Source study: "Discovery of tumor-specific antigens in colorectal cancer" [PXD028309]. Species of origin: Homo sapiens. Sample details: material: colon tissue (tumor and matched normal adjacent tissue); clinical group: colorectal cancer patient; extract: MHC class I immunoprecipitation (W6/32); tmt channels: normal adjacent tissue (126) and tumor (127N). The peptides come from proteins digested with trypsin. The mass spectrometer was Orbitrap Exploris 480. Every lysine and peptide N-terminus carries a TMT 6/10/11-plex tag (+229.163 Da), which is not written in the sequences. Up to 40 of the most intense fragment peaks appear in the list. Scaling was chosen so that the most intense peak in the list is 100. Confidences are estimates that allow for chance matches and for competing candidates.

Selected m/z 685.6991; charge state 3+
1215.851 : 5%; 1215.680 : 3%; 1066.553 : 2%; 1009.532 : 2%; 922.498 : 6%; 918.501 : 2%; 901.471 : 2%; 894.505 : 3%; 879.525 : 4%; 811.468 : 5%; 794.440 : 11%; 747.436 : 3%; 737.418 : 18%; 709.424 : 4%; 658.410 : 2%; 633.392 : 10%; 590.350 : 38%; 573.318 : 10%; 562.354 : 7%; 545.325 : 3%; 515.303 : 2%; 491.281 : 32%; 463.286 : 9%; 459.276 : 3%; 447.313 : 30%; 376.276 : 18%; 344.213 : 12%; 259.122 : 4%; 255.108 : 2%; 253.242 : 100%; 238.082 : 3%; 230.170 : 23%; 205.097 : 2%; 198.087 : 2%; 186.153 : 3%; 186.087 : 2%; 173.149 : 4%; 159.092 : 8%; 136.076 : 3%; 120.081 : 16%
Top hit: NFVFGQSGAGNNWAK (99%)
Molecular formula: C88[13C]8H141N23[15N]2O25
Precursor error: +0.7 ppm
Bonds covered: 13 of 14
Measured neutral mass: 2054.075 Da
Peptide ends: one end was not made by the enzyme
Order taken from the database: G10-N11
Annotation:
1215.851 : 5% <none>; 1215.680 : 3% <none>; 1066.553 : 2% <b8>; 1009.532 : 2% <b7>; 922.498 : 6% <b6>; 918.501 : 2% <y6>; 901.471 : 2% <y6-17>; 894.505 : 3% <a6>; 879.525 : 4% <none>; 811.468 : 5% <none>; 794.440 : 11% <b5>; 747.436 : 3% <y4>; 737.418 : 18% <b4>; 709.424 : 4% <a4>; 658.410 : 2% <none>; 633.392 : 10% <y3>; 590.350 : 38% <b3>; 573.318 : 10% <b3-17>; 562.354 : 7% <a3>; 545.325 : 3% <none>; 515.303 : 2% <none>; 491.281 : 32% <b2>; 463.286 : 9% <a2>; 459.276 : 3% <none>; 447.313 : 30% <y2>; 376.276 : 18% <y1>; 344.213 : 12% <b1>; 259.122 : 4% <none>; 255.108 : 2% <none>; 253.242 : 100% <none>; 238.082 : 3% <none>; 230.170 : 23% <intact tag>; 205.097 : 2% <internal FG>; 198.087 : 2% <none>; 186.153 : 3% <none>; 186.087 : 2% <internal GQ>; 173.149 : 4% <none>; 159.092 : 8% <imm. W>; 136.076 : 3% <none>; 120.081 : 16% <imm. F>